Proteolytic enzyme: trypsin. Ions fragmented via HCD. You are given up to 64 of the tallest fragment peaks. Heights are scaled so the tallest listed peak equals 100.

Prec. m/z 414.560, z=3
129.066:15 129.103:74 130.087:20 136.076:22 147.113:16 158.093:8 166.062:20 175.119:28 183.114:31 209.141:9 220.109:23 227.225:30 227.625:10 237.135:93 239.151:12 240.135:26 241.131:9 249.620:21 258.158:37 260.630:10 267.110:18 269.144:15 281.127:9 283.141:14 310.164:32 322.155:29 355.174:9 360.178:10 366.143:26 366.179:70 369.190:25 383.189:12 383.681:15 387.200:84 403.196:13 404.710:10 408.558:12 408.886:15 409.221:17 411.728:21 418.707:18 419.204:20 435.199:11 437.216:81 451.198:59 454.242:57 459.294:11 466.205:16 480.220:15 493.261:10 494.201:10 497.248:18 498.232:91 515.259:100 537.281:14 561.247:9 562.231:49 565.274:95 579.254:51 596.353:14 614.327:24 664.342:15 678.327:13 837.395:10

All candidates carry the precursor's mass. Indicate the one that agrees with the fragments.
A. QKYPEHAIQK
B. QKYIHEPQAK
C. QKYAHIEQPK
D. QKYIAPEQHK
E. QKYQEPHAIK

Chosen: A (QKYPEHAIQK).

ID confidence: high
Marked peaks: y(1) 147.113 | y(4) 459.294 | y(5) 596.353 | y(7)²⁺ 411.728 | y(8)²⁺ 493.261 | y(1)-H2O 129.103 | y(1)-NH3 130.087 | b(2)-H2O 239.151 | b(2)-NH3 240.135 | b(3)-NH3 403.196 | b(6)-H2O²⁺ 383.189 | b(6)-NH3²⁺ 383.681 | b(7)-NH3 837.395 | b(7)-H2O²⁺ 418.707 | precursor-H2O³⁺ 408.558 | precursor-NH3³⁺ 408.886 | Y immonium 136.076 | precursor-NH3³⁺ M+1 409.221
Likely co-fragmented peptide: VHEAQVQEM(ox)R, 3+, precursor 414.87. Ions: y(1) 175.119 | b(2) 237.135 | y(2) 322.155 | b(3) 366.179 | b(4) 437.216 | y(3) 451.198 | b(5) 565.274 | y(4) 579.254 | b(6) 664.342 | y(5) 678.327